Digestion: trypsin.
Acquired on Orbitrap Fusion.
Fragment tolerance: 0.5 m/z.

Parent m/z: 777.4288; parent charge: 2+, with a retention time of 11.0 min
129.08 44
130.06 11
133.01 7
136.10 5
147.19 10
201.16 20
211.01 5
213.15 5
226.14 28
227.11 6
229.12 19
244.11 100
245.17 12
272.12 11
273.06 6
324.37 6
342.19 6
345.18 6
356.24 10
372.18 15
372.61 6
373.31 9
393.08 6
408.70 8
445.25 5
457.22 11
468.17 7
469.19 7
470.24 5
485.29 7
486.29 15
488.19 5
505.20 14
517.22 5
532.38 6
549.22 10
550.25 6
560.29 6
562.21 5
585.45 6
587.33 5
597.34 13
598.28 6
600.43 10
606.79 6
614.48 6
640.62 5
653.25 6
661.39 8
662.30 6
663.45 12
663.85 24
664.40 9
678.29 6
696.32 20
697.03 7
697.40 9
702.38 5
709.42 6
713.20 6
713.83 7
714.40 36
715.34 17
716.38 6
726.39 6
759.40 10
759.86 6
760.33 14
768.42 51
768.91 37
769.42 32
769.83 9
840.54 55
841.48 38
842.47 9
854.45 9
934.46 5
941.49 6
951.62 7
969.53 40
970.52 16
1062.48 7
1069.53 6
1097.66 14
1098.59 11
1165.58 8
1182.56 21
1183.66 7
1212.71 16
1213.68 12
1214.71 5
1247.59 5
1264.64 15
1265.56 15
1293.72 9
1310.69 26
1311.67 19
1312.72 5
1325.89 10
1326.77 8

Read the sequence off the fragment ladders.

Neutral mass 1552.843 Da (precursor m/z 777.4288, 2+).

y ladder as read from the C-terminus, with water plus a proton (19.018) as the base:
y1 147.19: +128.17 = K/Q
y2 244.11: +96.92 = P
y? 614.48: +370.37 = residues not identified by this step
y? 840.54: +226.06 = a gap that could be E + P, or L/I + L/I
y? 969.53: +128.99 = E
y? 1097.66: +128.13 = K/Q
y? 1212.71: +115.05 = D
Gap between the last y ion and the whole peptide (MH+): 341.14 = residues not identified by this step

b ladder, read from the N-terminal end, beginning with a proton (1.007):
b2 229.12: +228.11 = a gap that could be D + L/I, or E + V, or M + P, or N + N
b3 342.19: +113.07 = L/I
b4 457.22: +115.03 = D
b5 585.45: +128.23 = K/Q
b6 714.40: +128.95 = E
b? 1069.53: +355.13 = residues not identified by this step
b? 1182.56: +113.03 = L/I
b? 1310.69: +128.13 = K/Q
Gap from the last b ion to MH+ - H2O: 225.15 = a gap that could be K/Q + P

The complement of y 614.48 lies 129.15 from b 1069.53: E

These singly charged ions give only part of the sequence: [gap 228.11]LD(K/Q)E[gap 226.06]EL(K/Q)P(K/Q). L is written for L/I.

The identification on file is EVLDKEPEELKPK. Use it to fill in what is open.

EV weighs 228.111, for the gap of 228.11.
PE weighs 226.095, for the gap of 226.06.
The whole peptide comes to 1552.835 Da, against 1552.843 measured.

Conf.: confident, 99%
Identified fragments:
m/z 147.19: y1
m/z 244.11: y2
m/z 614.48: y5
m/z 840.54: y7
m/z 969.53: y8
m/z 1097.66: y9
m/z 549.22: y9^2
m/z 1212.71: y10
m/z 606.79: y10^2
m/z 663.85: y11^2
m/z 229.12: b2
m/z 342.19: b3
m/z 457.22: b4
m/z 585.45: b5
m/z 714.40: b6
m/z 1069.53: b9
m/z 1182.56: b10
m/z 1310.69: b11
m/z 129.08: y1-H2O
m/z 226.14: y2-H2O
m/z 597.34: y5-NH3
m/z 726.39: y6-NH3
m/z 951.62: y8-H2O
m/z 211.01: b2-H2O
m/z 696.32: b6-H2O
m/z 1165.58: b10-NH3
m/z 1293.72: b11-NH3
m/z 201.16: a2
m/z 372.18: y3 or y6^2
m/z 768.42: precursor-H2O^2
m/z 598.28: y5-NH3 iso1
m/z 715.34: b6 iso1
m/z 841.48: y7 iso1
m/z 970.52: y8 iso1
m/z 1098.59: y9 iso1
m/z 1183.66: b10 iso1
m/z 1213.68: y10 iso1
m/z 1311.67: b11 iso1